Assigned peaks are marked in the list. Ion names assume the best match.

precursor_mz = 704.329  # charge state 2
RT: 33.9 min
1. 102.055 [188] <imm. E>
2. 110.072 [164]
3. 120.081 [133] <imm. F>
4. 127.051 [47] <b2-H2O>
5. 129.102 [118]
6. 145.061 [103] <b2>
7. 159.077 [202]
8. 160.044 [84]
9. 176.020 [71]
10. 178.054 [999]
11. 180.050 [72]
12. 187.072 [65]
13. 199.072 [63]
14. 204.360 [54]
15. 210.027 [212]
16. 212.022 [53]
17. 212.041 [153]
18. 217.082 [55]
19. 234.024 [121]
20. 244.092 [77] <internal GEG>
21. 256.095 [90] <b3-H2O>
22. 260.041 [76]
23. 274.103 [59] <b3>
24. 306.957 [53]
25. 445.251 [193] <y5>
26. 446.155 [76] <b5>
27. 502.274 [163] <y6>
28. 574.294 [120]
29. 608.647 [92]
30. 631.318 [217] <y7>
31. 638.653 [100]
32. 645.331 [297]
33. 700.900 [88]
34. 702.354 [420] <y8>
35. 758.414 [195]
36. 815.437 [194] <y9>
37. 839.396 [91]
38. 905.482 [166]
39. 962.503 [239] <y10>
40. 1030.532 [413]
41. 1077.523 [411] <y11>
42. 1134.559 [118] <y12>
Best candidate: SGEGDFLAEGGGVRG
Confidence: near certain
Other candidates: none
Molecular formula: C58H90N18O23; Theoretical neutral mass: 1406.6426 Da; Explained intensity: 40%; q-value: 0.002; Source protein: Fibrinogen alpha chain (FGA, P02671); Residues: 22-36; Taxon: Homo sapiens

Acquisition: Organism of origin: Homo sapiens. Recorded for this sample: material: serum. The peptides were not produced by a protease digestion step. Instrument used: Q Exactive.